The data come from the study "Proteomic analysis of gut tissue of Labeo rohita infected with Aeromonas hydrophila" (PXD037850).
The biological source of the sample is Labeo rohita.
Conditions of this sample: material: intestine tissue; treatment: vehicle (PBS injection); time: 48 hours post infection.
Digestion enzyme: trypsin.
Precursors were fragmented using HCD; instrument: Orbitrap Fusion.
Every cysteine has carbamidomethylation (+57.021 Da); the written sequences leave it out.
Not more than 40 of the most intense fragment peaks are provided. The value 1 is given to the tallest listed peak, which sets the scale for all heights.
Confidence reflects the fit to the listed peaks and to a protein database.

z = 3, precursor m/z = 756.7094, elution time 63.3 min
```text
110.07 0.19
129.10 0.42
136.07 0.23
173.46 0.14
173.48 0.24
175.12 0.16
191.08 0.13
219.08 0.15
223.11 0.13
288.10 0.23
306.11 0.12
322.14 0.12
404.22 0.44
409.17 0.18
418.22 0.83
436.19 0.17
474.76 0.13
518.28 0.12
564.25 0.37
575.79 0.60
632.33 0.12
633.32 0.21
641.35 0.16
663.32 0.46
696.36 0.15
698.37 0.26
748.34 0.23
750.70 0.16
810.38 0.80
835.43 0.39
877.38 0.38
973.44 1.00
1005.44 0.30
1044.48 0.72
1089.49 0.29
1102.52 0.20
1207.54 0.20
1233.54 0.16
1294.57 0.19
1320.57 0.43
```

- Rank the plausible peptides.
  {"IRELEGHISDLQEDLESER": "99%"}

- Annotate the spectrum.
  175.12: y1 +R | 633.32: y5 | 748.34: y6 +D | 877.38: y7 +E | 1005.44: y8 +Q | 1233.54: y10 +DL | 1320.57: y11 +S | 641.35: b5 | 698.37: b6 +G | 835.43: b7 +H | 418.22: b7++ | 474.76: b8++ +I | 518.28: b9++ +S | 575.79: b10++ +D | 632.33: b11++ +L | 696.36: b12++ +Q | 750.70: prec-H2O+++ | 110.07: imm(H)

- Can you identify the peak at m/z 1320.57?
  You are looking at y11 at m/z 1320.57, which corresponds to the last 11 residues (SDLQEDLESER), charge 1+.

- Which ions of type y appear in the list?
  y1, y5, y6, y7, y8, y10 and y11.

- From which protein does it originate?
  Myosin-11-like isoform X1 (ROHU_015601, A0A498NNZ3), residues 989 to 1007.